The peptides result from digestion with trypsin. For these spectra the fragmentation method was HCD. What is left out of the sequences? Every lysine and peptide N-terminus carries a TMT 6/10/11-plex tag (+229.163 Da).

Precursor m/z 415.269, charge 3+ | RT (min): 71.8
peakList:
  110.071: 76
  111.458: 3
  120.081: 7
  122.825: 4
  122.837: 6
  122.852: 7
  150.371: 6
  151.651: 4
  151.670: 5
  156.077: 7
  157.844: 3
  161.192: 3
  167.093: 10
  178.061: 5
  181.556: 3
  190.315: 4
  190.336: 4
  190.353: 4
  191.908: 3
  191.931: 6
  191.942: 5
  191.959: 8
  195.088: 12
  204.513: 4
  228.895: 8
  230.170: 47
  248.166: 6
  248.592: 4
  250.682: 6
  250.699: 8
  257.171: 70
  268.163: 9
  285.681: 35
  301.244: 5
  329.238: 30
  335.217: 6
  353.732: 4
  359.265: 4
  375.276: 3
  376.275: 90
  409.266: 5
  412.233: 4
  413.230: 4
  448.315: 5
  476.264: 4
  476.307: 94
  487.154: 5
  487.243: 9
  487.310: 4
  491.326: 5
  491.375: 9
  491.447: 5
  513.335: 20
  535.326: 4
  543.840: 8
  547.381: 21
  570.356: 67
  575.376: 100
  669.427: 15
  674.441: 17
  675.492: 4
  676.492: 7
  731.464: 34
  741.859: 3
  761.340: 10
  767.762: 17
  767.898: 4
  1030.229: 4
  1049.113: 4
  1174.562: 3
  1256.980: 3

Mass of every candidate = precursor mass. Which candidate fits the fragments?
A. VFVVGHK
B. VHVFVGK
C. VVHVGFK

VFVVGHK, choice A. Matched ions (b and y): 12 for A, 2 for B and 2 for C.

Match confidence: 99%
Peak annotations:
575.38 b3
476.31 b2
376.28 y1
110.07 Imm-H
257.17 y2++
570.36 y3
230.17 whole tag
285.68 y3++
731.46 b5
329.24 b1
547.38 a3
513.34 y2
674.44 b4
669.43 y4
195.09 GH internal
167.09 GH-CO internal
120.08 Imm-F
335.22 y4++
409.27 precursor-H2O+++
448.32 a2
301.24 a1